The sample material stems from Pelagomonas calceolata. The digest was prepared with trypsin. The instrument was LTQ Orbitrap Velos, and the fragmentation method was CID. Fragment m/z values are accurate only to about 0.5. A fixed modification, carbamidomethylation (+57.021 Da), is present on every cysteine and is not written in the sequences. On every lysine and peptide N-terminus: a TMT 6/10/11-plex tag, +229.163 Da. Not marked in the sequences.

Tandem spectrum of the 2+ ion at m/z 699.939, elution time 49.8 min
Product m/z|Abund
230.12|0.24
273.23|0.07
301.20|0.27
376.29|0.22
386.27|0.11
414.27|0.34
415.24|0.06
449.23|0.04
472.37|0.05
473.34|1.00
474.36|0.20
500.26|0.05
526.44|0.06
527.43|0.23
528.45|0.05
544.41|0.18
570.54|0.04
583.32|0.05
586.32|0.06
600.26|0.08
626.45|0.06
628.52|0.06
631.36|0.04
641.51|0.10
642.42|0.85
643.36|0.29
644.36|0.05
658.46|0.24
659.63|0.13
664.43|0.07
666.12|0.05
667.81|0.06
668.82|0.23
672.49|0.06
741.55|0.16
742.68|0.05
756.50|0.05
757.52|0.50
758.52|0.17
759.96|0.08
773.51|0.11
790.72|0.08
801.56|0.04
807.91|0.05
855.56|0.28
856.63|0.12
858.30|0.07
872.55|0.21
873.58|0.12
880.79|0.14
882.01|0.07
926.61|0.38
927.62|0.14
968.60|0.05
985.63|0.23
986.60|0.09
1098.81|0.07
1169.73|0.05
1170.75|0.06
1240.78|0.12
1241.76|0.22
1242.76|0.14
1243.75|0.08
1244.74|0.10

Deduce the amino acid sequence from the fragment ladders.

Precursor: m/z 699.939; charge: 2+; neutral mass: 1397.863 Da.

Beginning at water plus a proton (19.018), read the y ions from the C-terminus:
y1 376.29: +357.27 = K(+229.16)
y2 473.34: +97.05 = P
y3 544.41: +71.07 = A
y4 658.46: +114.05 = N
y5 757.52: +99.06 = V
y6 872.55: +115.03 = D
y7 985.63: +113.08 = L/I
y8 1098.81: +113.18 = L/I
Going from the last y ion to the whole peptide (MH+): 300.06 = A with the terminal +229.16

b series, read from the N-terminus, starting from a proton (1.007):
b1 301.20: +300.19 = A with the terminal +229.16
b2 414.27: +113.07 = L/I
b3 527.43: +113.16 = L/I
b4 642.42: +114.99 = D
b5 741.55: +99.13 = V
b6 855.56: +114.01 = N
b7 926.61: +71.05 = A
From the last b ion to the whole peptide (MH+, less water): 454.25 = a gap that may be K(+229.16) + P (this step gives no order)

The matched peptide reads AIIDVNAPK and has a calculated mass of 1397.865 Da. The masses do not tell L from I, so that choice is not read from the ladders.

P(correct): 0.99
What each peak is:
376.29	y1
473.34	y2
544.41	y3
658.46	y4
757.52	y5
872.55	y6
985.63	y7
1098.81	y8
301.20	b1
414.27	b2
527.43	b3
642.42	b4
741.55	b5
855.56	b6
926.61	b7
526.44	y3-18
641.51	y4-17
968.60	y7-17
273.23	a1
386.27	a2
415.24	b2 isotope
474.36	y2 isotope
528.45	b3 isotope
643.36	b4 isotope
659.63	y4 isotope
742.68	b5 isotope
758.52	y5 isotope
856.63	b6 isotope
873.58	y6 isotope
927.62	b7 isotope
986.60	y7 isotope